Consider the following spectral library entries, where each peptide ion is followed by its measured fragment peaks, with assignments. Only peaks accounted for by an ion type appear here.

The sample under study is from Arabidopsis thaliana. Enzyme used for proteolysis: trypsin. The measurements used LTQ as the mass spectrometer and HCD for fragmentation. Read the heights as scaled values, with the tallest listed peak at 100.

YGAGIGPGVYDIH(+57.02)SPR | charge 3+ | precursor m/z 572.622
  136.075[100] (Y immonium)
  221.091[53] (b(2))
  944.455[53] (y(7))
  627.813[44] (y(11)^2)
  599.302[37] (y(10)^2)
  666.366[33] (y(5))
  359.202[32] (y(3))
  553.285[26] (y(4))
  155.081[24] (int GP)
  781.392[23] (y(6))
  349.150[18] (b(4))
  1100.542[17] (y(9))
  175.118[17] (y(1))
  272.171[16] (y(2))
  212.102[15] (int GPG)
  193.097[14] (a(2))
  277.145[13] (y(4)^2)
  1254.623[13] (y(11))
  127.086[12] (int GP-28)
  550.773[10] (y(9)^2)
  1197.588[10] (y(10))
  618.804[10] (y(11)-18^2)
  417.210[9] (int PGVY)
  472.731[8] (y(7)^2)
  292.126[8] (b(3))
  532.238[8] (int PGVYD)
  311.168[8] (int GPGV)
  299.169[8] (int GAGI)
  186.086[7] (int GAG)
  391.201[7] (y(6)^2)
  321.155[6] (a(4))
  254.149[6] (int PGV)
Probability correct: 90%

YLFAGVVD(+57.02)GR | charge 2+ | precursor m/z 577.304
  877.449[100] (y(8))
  136.075[96] (Y immonium)
  249.159[92] (a(2))
  659.344[83] (y(6))
  730.381[65] (y(7))
  277.154[50] (b(2))
  120.081[46] (F immonium)
  503.256[26] (y(4))
  191.117[14] (int FA-28)
  175.119[11] (y(1))
  602.322[10] (y(5))
  424.222[9] (b(3))
  219.112[9] (int FA)
  404.188[8] (y(3))
  990.535[7] (y(9))
  387.159[7] (y(3)-17)
  233.163[6] (int LF-28)
  276.133[5] (int FAG)
  261.158[5] (int LF)
  228.132[4] (int AGV)
  860.426[4] (y(8)-17)
  486.226[3] (y(4)-17)
  232.140[3] (y(2))
  272.123[3] (int VD(+57.02))
  158.092[3] (y(1)-17)
  375.199[3] (int FAGV)
Probability correct: 90%